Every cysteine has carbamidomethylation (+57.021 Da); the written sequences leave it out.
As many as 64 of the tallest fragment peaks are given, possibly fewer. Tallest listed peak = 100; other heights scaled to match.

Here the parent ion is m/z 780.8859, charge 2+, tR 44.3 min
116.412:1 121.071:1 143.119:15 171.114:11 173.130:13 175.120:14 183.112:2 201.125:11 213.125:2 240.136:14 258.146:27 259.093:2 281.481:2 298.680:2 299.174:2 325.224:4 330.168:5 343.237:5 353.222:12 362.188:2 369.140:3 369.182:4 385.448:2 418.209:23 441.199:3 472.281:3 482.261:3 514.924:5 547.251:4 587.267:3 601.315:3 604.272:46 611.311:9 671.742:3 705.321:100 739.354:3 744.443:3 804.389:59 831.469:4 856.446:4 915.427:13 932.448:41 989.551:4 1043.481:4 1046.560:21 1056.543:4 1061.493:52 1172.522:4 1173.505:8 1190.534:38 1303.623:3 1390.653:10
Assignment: GLSLEEQVTGEGADR
Probability correct: 99%
Elemental formula: C63H105N19O27
Calculated monoisotopic mass: 1559.7427 Da
Residues the ladder does not order: G1-L2, G12-D14
Interpreted peaks: 143.119 -> a2, 171.114 -> b2, 173.130 -> internal LS-CO, 175.120 -> y1, 183.112 -> internal LS-H2O, 201.125 -> internal LS, 240.136 -> b3-H2O, 258.146 -> b3, 259.093 -> internal EE, 330.168 -> internal SLE, 353.222 -> b4-H2O, 418.209 -> y4, 482.261 -> b5-H2O, 547.251 -> y5, 604.272 -> y6, 611.311 -> b6-H2O, 705.321 -> y7, 804.389 -> y8, 856.446 -> b8, 915.427 -> y9-NH3, 932.448 -> y9, 1043.481 -> y10-H2O, 1061.493 -> y10, 1172.522 -> y11-H2O, 1173.505 -> y11-NH3, 1190.534 -> y11, 1303.623 -> y12, 1390.653 -> y13

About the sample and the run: Sampled organism(s): Homo sapiens. Fragmented using HCD.